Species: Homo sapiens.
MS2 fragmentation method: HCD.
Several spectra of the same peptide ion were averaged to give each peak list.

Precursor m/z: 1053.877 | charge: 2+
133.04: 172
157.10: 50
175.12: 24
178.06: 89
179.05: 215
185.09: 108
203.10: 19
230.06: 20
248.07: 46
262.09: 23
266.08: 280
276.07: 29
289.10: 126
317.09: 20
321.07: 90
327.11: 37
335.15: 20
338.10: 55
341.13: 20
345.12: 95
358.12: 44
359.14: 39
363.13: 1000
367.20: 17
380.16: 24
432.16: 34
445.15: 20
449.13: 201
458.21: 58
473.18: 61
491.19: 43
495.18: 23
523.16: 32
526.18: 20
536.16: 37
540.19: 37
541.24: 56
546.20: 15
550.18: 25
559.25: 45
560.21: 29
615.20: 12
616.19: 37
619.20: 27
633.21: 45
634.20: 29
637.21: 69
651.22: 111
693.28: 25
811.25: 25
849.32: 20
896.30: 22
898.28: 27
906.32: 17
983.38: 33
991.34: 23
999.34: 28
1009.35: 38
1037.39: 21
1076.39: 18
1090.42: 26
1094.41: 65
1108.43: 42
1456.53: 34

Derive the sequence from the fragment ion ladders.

The precursor ion (m/z 1053.877, charge 2+) has a neutral mass of 2105.739 Da.

Series: y; read from: C-terminus; start: water plus a proton (19.018):
y? 179.05: +160.03 = possibly C + G (order not shown)
y? 266.08: +87.03 = S
y? 491.19: +225.11 = possibly P + Q (order not shown)
y? 811.25: +320.06 = a stretch that the mass alone does not identify
y? 898.28: +87.03 = S
y? 999.34: +101.06 = T
Step from the last y ion to MH+: 1107.41 = a stretch that the mass alone does not identify

b ions in order from the N-terminus, measured from a proton (1.007):
b2 203.10: +202.09 = possibly A + M, or C + V, or T + T (order not shown)
b? 363.13: +160.03 = possibly C + G (order not shown)
b? 523.16: +160.03 = possibly C + G (order not shown)
b? 651.22: +128.06 = Q
b? 849.32: +198.10 = possibly P + T (order not shown)
b? 1009.35: +160.03 = possibly C + G (order not shown)
b? 1108.43: +99.08 = V
b? 1456.53: +348.10 = a stretch that the mass alone does not identify

The complement of y 811.25 lies 160.03 from b 1456.53: possibly C + G (order not shown)
The complement of y 491.19 lies 160.03 from b 1456.53: possibly C + G (order not shown)

So far the sequence reads (202.09 Da)(160.03 Da)(160.03 Da)Q(198.10 Da)(160.03 Da)VTS(160.03 Da)(160.03 Da)(225.11 Da)S(160.03 Da), with masses in place of the unread parts.

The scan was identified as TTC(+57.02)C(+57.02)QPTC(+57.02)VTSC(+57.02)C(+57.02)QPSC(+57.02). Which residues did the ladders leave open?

Gap 202.09 -> TT (202.095)
Gap 160.03 -> C(+57.02) (160.031)
Gap 160.03 -> C(+57.02) (160.031)
Gap 198.10 -> PT (198.100)
Gap 160.03 -> C(+57.02) (160.031)
Gap 160.03 -> C(+57.02) (160.031)
Gap 160.03 -> C(+57.02) (160.031)
Gap 225.11 -> QP (225.111)
Gap 160.03 -> C(+57.02) (160.031)
Calculated mass 2105.740 Da; observed 2105.739 Da.

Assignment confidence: 0.99
What each peak is:
| m/z | ion |
|---|---|
| 363.13 | b3+ |
| 266.08 | y2+ |
| 179.05 | y1+ |
| 449.13 | int. C(+57.02)C(+57.02)Q |
| 133.04 | immonium C(cam) |
| 289.10 | int. C(+57.02)Q |
| 651.22 | b5+ |
| 185.09 | b2-H2O+ |
| 345.12 | b3-H2O+ |
| 321.07 | int. C(+57.02)C(+57.02) |
| 473.18 | y4-H2O+ |
| 458.21 | int. PTC(+57.02)V |
| 248.07 | y2-H2O+ |
| 559.25 | int. PTC(+57.02)VT |
| 633.21 | b5-H2O+ |
| 491.19 | y4+ |
| 1108.43 | b9+ |
| 359.14 | int. PTC(+57.02) |
| 1009.35 | b8+ |
| 536.16 | int. SC(+57.02)C(+57.02)Q |
| 1456.53 | b12+ |
| 523.16 | b4+ |
| 634.20 | b5-NH3+ |
| 999.34 | y8+ |
| 898.28 | y7+ |
| 1090.42 | b9-H2O+ |
| 811.25 | y6+ |
| 550.18 | int. TC(+57.02)C(+57.02)Q |
| 262.09 | int. TC(+57.02) |
| 991.34 | b8-H2O+ |
| 495.18 | a4+ |
| 341.13 | int. PTC(+57.02)-H2O |
| 849.32 | b7+ |
| 203.10 | b2+ |